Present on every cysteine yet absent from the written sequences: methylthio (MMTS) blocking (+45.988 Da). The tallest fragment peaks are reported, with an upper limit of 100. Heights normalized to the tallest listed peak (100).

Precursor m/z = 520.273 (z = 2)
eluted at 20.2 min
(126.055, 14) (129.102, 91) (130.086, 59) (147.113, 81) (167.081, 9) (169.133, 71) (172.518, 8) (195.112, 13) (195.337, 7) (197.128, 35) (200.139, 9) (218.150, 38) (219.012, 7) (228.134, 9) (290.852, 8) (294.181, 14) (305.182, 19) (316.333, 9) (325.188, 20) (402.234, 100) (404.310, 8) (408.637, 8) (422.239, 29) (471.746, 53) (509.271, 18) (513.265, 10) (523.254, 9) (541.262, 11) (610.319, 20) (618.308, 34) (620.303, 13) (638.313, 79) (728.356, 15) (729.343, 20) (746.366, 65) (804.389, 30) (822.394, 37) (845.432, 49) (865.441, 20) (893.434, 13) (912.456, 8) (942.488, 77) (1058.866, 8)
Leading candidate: PPVQSEPSAK
How sure: 99%
Alternative assignments: nothing close
Modifications: none; Formula: C45H74N12O16; Calculated monoisotopic mass: 1038.5346 Da; Matched intensity: 92%; Backbone bonds with an ion: 9 of 9; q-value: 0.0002; Observed mass: 1038.531 Da; Order not shown by the fragments: none
Peak identities: 129.102 (y1-H2O) | 130.086 (y1-NH3) | 147.113 (y1) | 169.133 (int. PV-CO) | 195.112 (b2) | 197.128 (int. PV) | 200.139 (y2-H2O) | 218.150 (y2) | 228.134 (int. VQ) | 294.181 (b3) | 305.182 (y3) | 325.188 (int. PVQ) | 402.234 (y4) | 422.239 (b4) | 471.746 (y9 2+) | 509.271 (b5) | 513.265 (y5-H2O) | 541.262 (int. PVQSE) | 610.319 (a6) | 618.308 (y6) | 620.303 (b6-H2O) | 638.313 (b6) | 728.356 (y7-H2O) | 729.343 (y7-NH3) | 746.366 (y7) | 804.389 (b8-H2O) | 822.394 (b8) | 845.432 (y8) | 865.441 (a9) | 893.434 (b9) | 942.488 (y9)

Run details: Origin (species): Marchantia polymorpha. Peptides were generated by digestion with trypsin. Run on Orbitrap Exploris 480, fragmented with HCD.